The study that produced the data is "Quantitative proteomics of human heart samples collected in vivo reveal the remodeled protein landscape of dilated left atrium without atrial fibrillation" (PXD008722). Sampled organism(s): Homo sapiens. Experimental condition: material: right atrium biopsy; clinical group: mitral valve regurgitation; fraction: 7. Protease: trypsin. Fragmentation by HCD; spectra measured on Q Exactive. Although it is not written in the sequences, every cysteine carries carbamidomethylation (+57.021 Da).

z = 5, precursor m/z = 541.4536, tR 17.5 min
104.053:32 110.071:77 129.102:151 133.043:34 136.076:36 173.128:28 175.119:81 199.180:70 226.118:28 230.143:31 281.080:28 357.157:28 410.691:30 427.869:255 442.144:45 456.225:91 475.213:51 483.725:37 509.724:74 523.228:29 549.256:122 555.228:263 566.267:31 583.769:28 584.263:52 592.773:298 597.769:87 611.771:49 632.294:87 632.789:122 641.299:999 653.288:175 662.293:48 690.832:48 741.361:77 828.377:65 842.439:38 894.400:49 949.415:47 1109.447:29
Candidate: LLHGHM[Oxidation]DECLTVPSGEHGEEQRR
Estimated probability: 99%
Bond coverage: 11 of 22 | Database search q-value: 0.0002 | Protein: Ryanodine receptor 2 (RYR2, Q92736) | Protein positions: 236-258 | Precursor neutral mass: 2702.232 Da
Ion assignments:
y11^2	641.299
y10^2	592.773
b9^2	555.228
y11^3	427.869
b11-H2O^2	653.288
y9^2	549.256
y11-NH3^2	632.789
y7^2	456.225
y11-H2O^2	632.294
y1	175.119
H immonium	110.071
y13^2	741.361
a2	199.180
y10-NH3^2	584.263
b8^2	475.213
b10^2	611.771
y12^2	690.832
b11^2	662.293
b8	949.415
C(cam) immonium	133.043
M immonium	104.053
y3^2	230.143
b7^2	410.691
b9	1109.447
y10-H2O^2	583.769